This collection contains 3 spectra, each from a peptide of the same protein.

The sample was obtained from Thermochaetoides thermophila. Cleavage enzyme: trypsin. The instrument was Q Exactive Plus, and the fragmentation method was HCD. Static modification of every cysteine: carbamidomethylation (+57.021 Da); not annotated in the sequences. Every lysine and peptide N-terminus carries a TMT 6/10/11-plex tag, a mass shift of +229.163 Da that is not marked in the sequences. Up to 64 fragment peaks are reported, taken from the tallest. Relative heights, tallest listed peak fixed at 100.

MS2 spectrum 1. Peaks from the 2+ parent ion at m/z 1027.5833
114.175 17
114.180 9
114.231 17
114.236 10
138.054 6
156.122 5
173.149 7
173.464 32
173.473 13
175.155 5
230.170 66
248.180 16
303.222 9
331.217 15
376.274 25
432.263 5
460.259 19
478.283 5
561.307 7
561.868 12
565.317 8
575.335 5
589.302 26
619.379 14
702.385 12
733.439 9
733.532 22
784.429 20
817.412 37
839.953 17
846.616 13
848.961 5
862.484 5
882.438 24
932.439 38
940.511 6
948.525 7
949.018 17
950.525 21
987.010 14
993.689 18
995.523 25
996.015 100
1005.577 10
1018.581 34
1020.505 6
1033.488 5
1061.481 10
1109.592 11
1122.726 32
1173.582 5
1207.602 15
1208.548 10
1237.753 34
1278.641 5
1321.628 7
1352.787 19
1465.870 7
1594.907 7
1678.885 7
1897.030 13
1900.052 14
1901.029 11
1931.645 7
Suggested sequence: TEEIDDEFLKK - 0.99
Explained peaks:
230.170	whole tag
303.222	a1
331.217	b1
376.274	y1
432.263	a2
460.259	b2
561.307	a3
561.868	y5++
589.302	b3
619.379	y6++
702.385	b4
733.439	y8++
733.532	y2
817.412	b5
839.953	b10++
846.616	y3
862.484	y10++
932.439	b6
993.689	y4
1018.581	precursor-H2O++
1033.488	a7
1061.481	b7
1122.726	y5
1208.548	b8
1237.753	y6
1321.628	b9
1352.787	y7
1465.870	y8
1594.907	y9
1678.885	b10
Apparently also in the isolation window: TFSTTDLPDAPSIM[+15.9949]SAR, charge 2, m/z 1028.02; its peaks: b2 478.283, b3 565.317, b6 882.438, b7 995.523, b9 1207.602, b10 1278.641

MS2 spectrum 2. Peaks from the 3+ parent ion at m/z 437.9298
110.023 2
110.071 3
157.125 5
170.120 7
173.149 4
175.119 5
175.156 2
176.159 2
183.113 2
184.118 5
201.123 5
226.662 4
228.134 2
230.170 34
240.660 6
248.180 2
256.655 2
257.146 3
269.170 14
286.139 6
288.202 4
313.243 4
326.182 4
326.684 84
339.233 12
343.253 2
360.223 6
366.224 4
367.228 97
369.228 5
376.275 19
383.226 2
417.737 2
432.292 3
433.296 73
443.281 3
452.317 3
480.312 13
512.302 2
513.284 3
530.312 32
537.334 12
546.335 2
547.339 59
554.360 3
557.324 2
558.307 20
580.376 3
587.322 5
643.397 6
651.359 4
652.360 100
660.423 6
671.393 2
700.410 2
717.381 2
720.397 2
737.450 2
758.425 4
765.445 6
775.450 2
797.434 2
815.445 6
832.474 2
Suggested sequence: HIGDLNGK - 0.99
Explained peaks:
110.071	immonium H
184.118	b1++
228.134	internal LN
230.170	whole tag
240.660	b2++
269.170	b3++
286.139	internal IGD
326.684	b4++
339.233	a1
367.228	b1
376.275	y1
383.226	b5++
433.296	y2
452.317	a2
480.312	b2
530.312	y3-NH3
537.334	b3
547.339	y3
643.397	y4-NH3
652.360	b4
660.423	y4
737.450	a5
758.425	y5-NH3
765.445	b5
775.450	y5
815.445	y6-NH3
832.474	y6

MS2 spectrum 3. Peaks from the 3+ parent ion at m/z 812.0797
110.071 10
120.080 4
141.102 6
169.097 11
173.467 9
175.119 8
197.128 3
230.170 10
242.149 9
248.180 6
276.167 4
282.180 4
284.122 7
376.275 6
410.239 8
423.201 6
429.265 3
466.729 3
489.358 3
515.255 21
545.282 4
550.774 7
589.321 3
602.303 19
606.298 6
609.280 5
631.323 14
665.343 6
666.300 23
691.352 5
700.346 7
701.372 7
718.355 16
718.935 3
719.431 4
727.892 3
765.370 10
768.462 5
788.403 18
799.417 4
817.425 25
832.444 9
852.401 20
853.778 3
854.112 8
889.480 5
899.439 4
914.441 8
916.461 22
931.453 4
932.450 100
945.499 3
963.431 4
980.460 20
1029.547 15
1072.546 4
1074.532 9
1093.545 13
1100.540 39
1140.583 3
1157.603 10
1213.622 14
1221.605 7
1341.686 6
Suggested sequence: AQSDSVDPALQLQSVGWM[+15.9949]TR - 0.99
Explained peaks:
141.102	internal PA-CO
169.097	internal PA
175.119	y1
230.170	whole tag
242.149	internal LQ
276.167	y2
282.180	internal PAL
284.122	internal DPA
410.239	internal PALQ
423.201	y3
429.265	b2
545.282	y4-CH4SO
602.303	y10-H2O++
609.280	y4
631.323	b4
666.300	y5
700.346	b5-H2O
701.372	y6-CH4SO
718.355	b5
765.370	y6
788.403	y7-CH4SO
799.417	b6-H2O
817.425	b6
852.401	y7
914.441	b7-H2O
916.461	y8-CH4SO
932.450	b7
963.431	y8-NH3
980.460	y8
1029.547	y9-CH4SO
1072.546	a9
1093.545	y9
1100.540	b9
1157.603	y10-CH4SO
1213.622	b10
1221.605	y10
1341.686	b11

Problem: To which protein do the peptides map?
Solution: Lipocalin-like domain-containing protein (CTHT_0053430, G0SDY3, Chaetomium thermophilum).

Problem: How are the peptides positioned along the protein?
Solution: HIGDLNGK (8-15), AQSDSVDPALQLQSVGWMTR (41-60), TEEIDDEFLKK (136-146).

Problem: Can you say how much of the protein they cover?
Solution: They cover 18% of the protein, 39 of its 217 residues.